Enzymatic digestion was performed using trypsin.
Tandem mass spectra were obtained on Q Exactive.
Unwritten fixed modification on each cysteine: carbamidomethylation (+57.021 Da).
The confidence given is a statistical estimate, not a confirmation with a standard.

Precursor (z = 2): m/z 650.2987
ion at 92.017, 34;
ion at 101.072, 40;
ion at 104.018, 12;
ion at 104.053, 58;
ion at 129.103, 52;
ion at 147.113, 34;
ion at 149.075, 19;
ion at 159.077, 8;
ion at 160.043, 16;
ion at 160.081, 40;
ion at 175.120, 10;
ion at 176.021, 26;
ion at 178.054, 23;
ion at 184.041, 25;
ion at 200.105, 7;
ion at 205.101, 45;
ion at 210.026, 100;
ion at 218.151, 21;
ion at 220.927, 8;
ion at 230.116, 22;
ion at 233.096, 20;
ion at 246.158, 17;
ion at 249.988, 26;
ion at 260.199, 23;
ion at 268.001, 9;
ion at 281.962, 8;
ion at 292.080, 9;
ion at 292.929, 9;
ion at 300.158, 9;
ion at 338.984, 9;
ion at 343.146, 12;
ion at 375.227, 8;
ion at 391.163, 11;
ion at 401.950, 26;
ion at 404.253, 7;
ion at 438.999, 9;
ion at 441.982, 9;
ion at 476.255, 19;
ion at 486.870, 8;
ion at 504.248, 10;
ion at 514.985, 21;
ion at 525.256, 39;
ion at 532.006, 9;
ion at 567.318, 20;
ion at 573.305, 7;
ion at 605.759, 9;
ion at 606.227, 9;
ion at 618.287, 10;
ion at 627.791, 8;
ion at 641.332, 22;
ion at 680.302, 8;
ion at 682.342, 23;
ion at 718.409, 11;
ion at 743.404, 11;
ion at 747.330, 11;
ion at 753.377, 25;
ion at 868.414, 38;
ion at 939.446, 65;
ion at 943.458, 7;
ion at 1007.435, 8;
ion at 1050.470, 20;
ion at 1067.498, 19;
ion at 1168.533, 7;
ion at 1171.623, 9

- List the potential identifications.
  - MTQADADYSVAK [almost certain]

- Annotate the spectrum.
  - 101.07: Imm-Q
- 104.05: Imm-M
- 129.10: y1-H2O
- 147.11: y1
- 205.10: a2
- 218.15: y2
- 233.10: b2
- 343.15: b3-H2O
- 404.25: y4
- 525.26: y10-H2O++
- 567.32: y5
- 682.34: y6
- 753.38: y7
- 868.41: y8
- 939.45: y9
- 1050.47: y10-NH3
- 1067.50: y10
- 1168.53: y11

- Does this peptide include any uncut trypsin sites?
  No missed cleavages.

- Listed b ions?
  b2.